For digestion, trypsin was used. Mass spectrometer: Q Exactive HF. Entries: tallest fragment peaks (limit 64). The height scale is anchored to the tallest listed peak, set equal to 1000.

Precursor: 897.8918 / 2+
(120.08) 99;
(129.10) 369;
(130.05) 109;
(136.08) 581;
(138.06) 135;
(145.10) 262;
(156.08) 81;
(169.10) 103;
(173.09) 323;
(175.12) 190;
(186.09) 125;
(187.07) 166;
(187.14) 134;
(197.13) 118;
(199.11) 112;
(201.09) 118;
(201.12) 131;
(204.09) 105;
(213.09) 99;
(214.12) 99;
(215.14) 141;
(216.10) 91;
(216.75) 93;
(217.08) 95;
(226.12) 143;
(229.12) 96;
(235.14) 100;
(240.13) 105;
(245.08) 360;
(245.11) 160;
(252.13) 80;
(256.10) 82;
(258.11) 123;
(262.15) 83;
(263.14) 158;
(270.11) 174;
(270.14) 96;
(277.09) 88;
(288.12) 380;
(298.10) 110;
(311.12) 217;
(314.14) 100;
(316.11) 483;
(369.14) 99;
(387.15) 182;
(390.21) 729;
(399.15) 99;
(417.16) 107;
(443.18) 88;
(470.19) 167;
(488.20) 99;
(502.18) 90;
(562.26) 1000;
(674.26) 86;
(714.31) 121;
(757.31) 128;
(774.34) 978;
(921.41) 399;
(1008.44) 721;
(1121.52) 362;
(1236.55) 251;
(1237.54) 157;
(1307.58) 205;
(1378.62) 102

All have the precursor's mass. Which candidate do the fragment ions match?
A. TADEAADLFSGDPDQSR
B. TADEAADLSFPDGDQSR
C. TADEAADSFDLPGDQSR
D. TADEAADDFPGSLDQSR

Answer: B, TADEAADLSFPDGDQSR. Count of matched b and y ions: 14 for A, 16 for B, 13 for C and 12 for D.

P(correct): 99%
Explained peaks: Imm-F = 120.08 | a2 = 145.10 | b2 = 173.09 | y1 = 175.12 | internal AD = 187.07 | internal EA = 201.09 | internal LS = 201.12 | internal PD = 213.09 | internal QS = 216.10 | internal DE-CO = 217.08 | internal DL = 229.12 | internal DE = 245.08 | internal AAD = 258.11 | y2 = 262.15 | b3-H2O = 270.11 | b3 = 288.12 | internal ADE-H2O = 298.10 | internal ADE = 316.11 | internal ADEA = 387.15 | y3 = 390.21 | b4-H2O = 399.15 | b4 = 417.16 | b5-H2O = 470.19 | b5 = 488.20 | y5 = 562.26 | b7 = 674.26 | y7-NH3 = 757.31 | y7 = 774.34 | y8 = 921.41 | y9 = 1008.44 | y10 = 1121.52 | y11 = 1236.55 | y12 = 1307.58 | y13 = 1378.62